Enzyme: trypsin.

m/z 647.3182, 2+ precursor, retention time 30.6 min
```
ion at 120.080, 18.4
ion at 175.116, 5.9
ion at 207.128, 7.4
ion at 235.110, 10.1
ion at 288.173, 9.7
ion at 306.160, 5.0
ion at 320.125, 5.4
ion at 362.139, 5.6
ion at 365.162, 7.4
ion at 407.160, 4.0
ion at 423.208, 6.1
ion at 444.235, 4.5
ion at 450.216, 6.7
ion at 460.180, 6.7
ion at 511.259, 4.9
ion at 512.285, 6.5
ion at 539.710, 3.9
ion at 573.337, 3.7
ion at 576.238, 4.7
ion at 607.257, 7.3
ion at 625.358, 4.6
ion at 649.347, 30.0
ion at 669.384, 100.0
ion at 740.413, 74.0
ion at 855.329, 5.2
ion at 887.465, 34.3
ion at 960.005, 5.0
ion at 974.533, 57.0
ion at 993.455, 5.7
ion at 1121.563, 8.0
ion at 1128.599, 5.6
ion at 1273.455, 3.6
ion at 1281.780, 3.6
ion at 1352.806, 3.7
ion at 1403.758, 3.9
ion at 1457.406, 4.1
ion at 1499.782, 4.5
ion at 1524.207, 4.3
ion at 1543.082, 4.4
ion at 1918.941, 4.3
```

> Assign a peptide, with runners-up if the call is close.
1. DGFSFAPHFLR 99%

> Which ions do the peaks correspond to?
y5 (669.384) | y6 (740.413) | y8 (974.533) | y7 (887.465) | immonium F (120.080) | y9 (1121.563) | b6-H2O (607.257) | y1 (175.116) | b3 (320.125) | y7++ (444.235) | b4 (407.160)

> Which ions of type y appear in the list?
y1, y5, y6, y7, y8 and y9.

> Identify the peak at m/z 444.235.
Ion y7++ is the peak at m/z 444.235: the last 7 residues (FAPHFLR), charge 2+.

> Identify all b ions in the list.
b3 and b4.

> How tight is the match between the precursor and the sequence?
Calculated m/z 647.3224 implies an error of -6.5 ppm.